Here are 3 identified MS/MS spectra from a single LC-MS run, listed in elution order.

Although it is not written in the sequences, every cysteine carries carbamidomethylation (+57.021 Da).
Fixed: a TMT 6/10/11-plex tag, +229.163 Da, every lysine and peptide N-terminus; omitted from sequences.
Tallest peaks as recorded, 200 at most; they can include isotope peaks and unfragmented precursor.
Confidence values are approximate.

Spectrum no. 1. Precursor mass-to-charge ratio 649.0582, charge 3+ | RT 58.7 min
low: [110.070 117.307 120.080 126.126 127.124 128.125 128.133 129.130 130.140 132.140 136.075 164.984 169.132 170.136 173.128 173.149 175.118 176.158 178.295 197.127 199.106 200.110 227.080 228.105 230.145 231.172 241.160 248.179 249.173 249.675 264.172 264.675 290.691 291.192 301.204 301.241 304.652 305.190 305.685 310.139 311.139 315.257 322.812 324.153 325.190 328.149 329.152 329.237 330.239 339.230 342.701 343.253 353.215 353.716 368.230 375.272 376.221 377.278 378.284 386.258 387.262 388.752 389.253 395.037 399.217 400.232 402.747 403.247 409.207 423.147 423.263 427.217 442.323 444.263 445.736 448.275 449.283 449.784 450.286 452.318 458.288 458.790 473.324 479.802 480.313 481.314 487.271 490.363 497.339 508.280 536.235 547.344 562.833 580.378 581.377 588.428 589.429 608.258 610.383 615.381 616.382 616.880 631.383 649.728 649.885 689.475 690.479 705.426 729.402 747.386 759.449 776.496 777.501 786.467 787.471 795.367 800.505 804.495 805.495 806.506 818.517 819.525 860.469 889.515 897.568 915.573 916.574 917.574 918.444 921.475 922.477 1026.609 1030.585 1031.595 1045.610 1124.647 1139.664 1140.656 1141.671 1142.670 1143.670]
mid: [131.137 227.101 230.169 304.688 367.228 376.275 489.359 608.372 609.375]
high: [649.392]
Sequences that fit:
1. HLQPVPEPETVLK (prob. 99%)
Mass error: +4.0 ppm
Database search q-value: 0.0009
Peak assignments:
376.275,y1
489.359,y2
588.428,y3
689.475,y4
818.517,y5
915.573,y6
458.288,y6++
1141.671,y8
367.228,b1
480.313,b2
608.372,b3
304.688,b3++
705.426,b4
353.215,b4++
804.495,b5
402.747,b5++
1030.585,b7
800.505,y5-H2O
897.568,y6-H2O
449.283,y6-H2O++
1026.609,y7-H2O
1124.647,y8-NH3
339.230,a1
452.318,a2
580.378,a3
776.496,a5
169.132,internal PV-CO
197.127,internal PV
199.106,internal PE-CO
227.101,internal PE
310.139,internal PET-H2O
324.153,internal PEP
328.149,internal PET
427.217,internal PETV
110.070,immonium H
230.169,cleaved tag
126.126,tag reporter
127.124,tag reporter
128.125,tag reporter
128.133,tag reporter
129.130,tag reporter
130.140,tag reporter
131.137,tag reporter
132.140,tag reporter isotope
170.136,internal PV-CO isotope
200.110,internal PE-CO isotope
228.105,internal PE isotope
231.172,cleaved tag isotope
305.190,b3++ isotope
311.139,internal PET-H2O isotope
329.152,internal PET isotope
353.716,b4++ isotope
368.230,b1 isotope
377.278,y1 isotope
378.284,y1 2nd isotope
403.247,b5++ isotope
449.784,y6-H2O++ isotope
450.286,y6-H2O++ 2nd isotope
458.790,y6++ isotope
481.314,b2 isotope
490.363,y2 isotope
581.377,a3 isotope
589.429,y3 isotope
609.375,b3 isotope
610.383,b3 2nd isotope
690.479,y4 isotope
777.501,a5 isotope
805.495,b5 isotope
819.525,y5 isotope
916.574,y6 isotope
917.574,y6 2nd isotope
1031.595,b7 isotope
1142.670,y8 isotope
1143.670,y8 2nd isotope

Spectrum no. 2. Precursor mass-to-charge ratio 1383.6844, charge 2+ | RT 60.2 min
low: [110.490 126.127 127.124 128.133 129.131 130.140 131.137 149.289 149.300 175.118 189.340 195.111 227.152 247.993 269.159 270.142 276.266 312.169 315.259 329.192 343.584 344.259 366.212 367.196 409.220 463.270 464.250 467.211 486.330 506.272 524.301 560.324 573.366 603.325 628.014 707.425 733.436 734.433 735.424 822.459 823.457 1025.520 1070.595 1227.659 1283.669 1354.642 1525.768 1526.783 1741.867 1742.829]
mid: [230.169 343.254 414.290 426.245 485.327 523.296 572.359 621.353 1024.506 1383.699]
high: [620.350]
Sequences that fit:
1. LAASYSSDSENQGSYSGVIPPPPGR at M+1 (prob. 99%)
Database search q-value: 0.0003
Source protein: RalBP1-associated Eps domain-containing protein 1 (Reps1, O54916)
Protein positions: 112-136
Peak assignments:
175.118,y1
329.192,y3
426.245,y4
523.296,y5
620.350,y6
733.436,y7
1283.669,y13
1525.768,y15
1741.867,y17
343.254,b1
414.290,b2
485.327,b3
572.359,b4
735.424,b5
822.459,b6
1024.506,b8
1354.642,b11
312.169,y3-NH3
409.220,y4-NH3
506.272,y5-NH3
603.325,y6-NH3
315.259,a1
707.425,a5
195.111,internal PP
230.169,cleaved tag
126.127,tag reporter
127.124,tag reporter
128.133,tag reporter
129.131,tag reporter
130.140,tag reporter
131.137,tag reporter
344.259,b1 isotope
486.330,b3 isotope
524.301,y5 isotope
573.366,b4 isotope
621.353,y6 isotope
734.433,y7 isotope
823.457,b6 isotope
1526.783,y15 isotope

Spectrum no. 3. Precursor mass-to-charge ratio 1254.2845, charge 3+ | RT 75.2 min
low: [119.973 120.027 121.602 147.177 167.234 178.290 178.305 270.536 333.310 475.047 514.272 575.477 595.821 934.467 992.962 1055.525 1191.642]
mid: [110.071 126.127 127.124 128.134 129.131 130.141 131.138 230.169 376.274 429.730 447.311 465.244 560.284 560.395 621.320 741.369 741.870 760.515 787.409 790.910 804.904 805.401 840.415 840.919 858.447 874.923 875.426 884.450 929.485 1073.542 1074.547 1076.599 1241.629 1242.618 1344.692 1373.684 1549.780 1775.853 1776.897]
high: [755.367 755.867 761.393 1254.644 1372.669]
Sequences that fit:
1. TNDGGLAAGSPAMHVASFAPEPCTDNSDSLIAK at M+1 (prob. 99%)
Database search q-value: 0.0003
Source protein: A-kinase anchor protein 8 (Akap8, Q9DBR0)
Protein positions: 63-95
Peak assignments:
376.274,y1
447.311,y2
560.395,y3
760.515,y5
1076.599,y8
1191.642,y9
1549.780,y12
1775.853,y14
560.284,b3
787.409,b6
858.447,b7
929.485,b8
1073.542,b10
1241.629,b12
1372.669,b13
755.367,b14++
804.904,b15++
840.415,b16++
1055.525,b10-H2O
874.923,b17-H2O++
110.071,immonium H
230.169,cleaved tag
126.127,tag reporter
127.124,tag reporter
128.134,tag reporter
129.131,tag reporter
130.141,tag reporter
131.138,tag reporter
755.867,b14++ isotope
805.401,b15++ isotope
840.919,b16++ isotope
875.426,b17-H2O++ isotope
1074.547,b10 isotope

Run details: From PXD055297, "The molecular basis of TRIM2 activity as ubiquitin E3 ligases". The study covers Homo sapiens and Mus musculus. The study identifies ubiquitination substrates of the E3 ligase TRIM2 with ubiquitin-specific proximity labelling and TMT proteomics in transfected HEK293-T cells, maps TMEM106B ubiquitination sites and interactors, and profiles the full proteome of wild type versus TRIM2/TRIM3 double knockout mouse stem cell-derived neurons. Experimental condition: method: TMT isobaric labelling, high pH reversed-phase fractionation, nanoLC-MS/MS DDA; fraction: fraction 11. Protease used: trypsin. Fragmented by HCD.